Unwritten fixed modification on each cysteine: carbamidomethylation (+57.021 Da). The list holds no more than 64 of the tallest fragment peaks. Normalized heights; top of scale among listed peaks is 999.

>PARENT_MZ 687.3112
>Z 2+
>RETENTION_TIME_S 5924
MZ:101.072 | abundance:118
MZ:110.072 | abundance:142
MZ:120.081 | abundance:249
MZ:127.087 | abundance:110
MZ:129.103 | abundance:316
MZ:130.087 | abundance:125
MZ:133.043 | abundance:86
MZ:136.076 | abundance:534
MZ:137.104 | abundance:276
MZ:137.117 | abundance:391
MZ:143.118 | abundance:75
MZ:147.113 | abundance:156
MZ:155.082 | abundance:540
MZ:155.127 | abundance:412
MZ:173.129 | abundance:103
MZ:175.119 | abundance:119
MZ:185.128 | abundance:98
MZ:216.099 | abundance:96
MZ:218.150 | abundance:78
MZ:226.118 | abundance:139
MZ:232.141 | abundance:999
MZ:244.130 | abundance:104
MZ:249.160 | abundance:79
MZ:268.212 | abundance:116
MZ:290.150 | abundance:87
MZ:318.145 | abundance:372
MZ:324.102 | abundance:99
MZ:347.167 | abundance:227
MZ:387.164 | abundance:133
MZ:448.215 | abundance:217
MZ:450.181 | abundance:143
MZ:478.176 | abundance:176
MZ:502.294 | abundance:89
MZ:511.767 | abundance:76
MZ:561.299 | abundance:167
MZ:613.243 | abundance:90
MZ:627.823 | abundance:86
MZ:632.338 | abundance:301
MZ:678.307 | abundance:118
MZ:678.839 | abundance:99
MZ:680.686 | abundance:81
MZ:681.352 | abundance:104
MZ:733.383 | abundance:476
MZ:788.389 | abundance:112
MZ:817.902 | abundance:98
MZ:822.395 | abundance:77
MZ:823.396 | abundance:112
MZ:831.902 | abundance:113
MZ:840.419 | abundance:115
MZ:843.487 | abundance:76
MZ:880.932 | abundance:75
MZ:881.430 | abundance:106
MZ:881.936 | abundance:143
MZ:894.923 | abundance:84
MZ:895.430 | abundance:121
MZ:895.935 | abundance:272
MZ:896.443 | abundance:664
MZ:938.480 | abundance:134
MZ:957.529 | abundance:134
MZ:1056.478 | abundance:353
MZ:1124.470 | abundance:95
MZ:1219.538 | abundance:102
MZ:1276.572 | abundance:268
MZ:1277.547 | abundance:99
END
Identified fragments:
175.119 → y1
232.141 → y2
347.167 → y3
448.215 → y4
561.299 → y5
632.338 → y6
733.383 → y7
896.443 → y8
1056.478 → y9
1219.538 → y10
1276.572 → y11
155.082 → b2
318.145 → b3
478.176 → b4
1124.470 → b10-H2O
127.087 → a2
290.150 → a3
450.181 → a4
678.307 → prec-H2O 2+
185.128 → internal AL
324.102 → internal YC
133.043 → imm. C(cam)
136.076 → imm. Y
Potential peptides:
  PGYCYTALTN(deam)GR | 99%
Mods: deamidation on N10
Chemical formula: C59H88N16O20S
Calculated mass: 1372.6082 Da
Bonds covered: 11 of 11
Source protein: Fibrillin-1 (FBN1, P35555)
Organism: Homo sapiens
Measured neutral mass: 1372.608 Da
Order not fixed by the main ion series: none

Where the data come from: Organism of origin: Homo sapiens. Experimental condition: material: formalin-fixed paraffin-embedded tumor tissue; clinical group: diffuse large B-cell lymphoma; mixed: patient tumor and super-SILAC cell line standard; extract: tryptic peptides, strong anion exchange fractionation. Protein cleavage by trypsin. The fragments were produced by HCD.